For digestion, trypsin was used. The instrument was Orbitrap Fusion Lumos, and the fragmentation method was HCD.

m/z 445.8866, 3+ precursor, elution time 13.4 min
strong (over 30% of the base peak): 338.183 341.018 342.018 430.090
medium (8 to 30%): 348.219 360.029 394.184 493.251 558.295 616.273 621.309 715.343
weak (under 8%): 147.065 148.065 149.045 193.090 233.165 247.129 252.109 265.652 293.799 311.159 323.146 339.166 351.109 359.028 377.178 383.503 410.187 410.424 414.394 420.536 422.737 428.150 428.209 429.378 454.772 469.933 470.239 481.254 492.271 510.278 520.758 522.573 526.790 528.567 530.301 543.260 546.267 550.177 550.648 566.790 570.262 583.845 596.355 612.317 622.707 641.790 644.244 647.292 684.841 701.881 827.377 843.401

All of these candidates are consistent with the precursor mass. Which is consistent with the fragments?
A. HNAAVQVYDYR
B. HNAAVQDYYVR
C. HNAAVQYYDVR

Candidate A: HNAAVQVYDYR. For the b and y ions, the match counts are 11 for A, 9 for B and 9 for C.

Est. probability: 0.99
Peak assignments:
247.13,b5 2+
252.11,b2
311.16,b6 2+
323.15,b3
338.18,y2
394.18,b4
493.25,b5
616.27,y4
621.31,b6
715.34,y5
843.40,y6